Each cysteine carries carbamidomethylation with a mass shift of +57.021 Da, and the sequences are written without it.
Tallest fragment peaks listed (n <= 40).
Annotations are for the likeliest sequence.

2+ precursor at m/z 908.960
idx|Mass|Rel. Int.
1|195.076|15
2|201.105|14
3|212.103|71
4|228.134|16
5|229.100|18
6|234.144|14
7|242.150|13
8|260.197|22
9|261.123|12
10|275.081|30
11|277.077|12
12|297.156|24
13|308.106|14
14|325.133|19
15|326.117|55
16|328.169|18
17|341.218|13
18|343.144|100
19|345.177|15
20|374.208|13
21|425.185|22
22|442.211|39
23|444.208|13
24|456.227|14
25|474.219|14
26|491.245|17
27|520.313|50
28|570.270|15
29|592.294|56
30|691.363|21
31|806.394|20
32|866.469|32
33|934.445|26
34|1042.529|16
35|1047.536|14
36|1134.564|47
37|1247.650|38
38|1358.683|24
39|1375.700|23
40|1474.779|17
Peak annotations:
343.14: b3
212.10: b2
592.29: y5
326.12: b3-NH3
1134.56: y10
442.21: b4
1247.65: y11
934.45: y8
1358.68: y12-NH3
1375.70: y12
425.19: b4-NH3
691.36: y6
806.39: y7
325.13: b3-H2O
229.10: int. PM
328.17: int. PMV
491.25: y4
1474.78: y13
228.13: int. VQ
345.18: y3-H2O
195.08: b2-NH3
570.27: b5
1047.54: y9
456.23: int. PMVQ
201.11: int. PM-CO
234.14: y2
474.22: y4-NH3
444.21: int. SIQD
341.22: int. VQL
242.15: int. QL
Sequences that fit: {"NPMVQLSIQDVTQESK": 0.99}
Modified residues: none
Calculated monoisotopic mass: 1815.9037 Da
Share of listed intensity explained: 78%
Protein match: Extended synaptotagmin-1 (ESYT1, Q9BSJ8)
Location: 500-515
Residues whose order the peaks leave open: N1-P2, Q13-E14, S15-K16

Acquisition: Species sampled: Homo sapiens. The sample: clinical group: histologically normal; time: adult; material: CD4+ T cells; extract: basic reversed-phase peptide fractionation; method: basic reversed-phase fractionation, LTQ Orbitrap Elite; fraction: 11. Frag. method: HCD.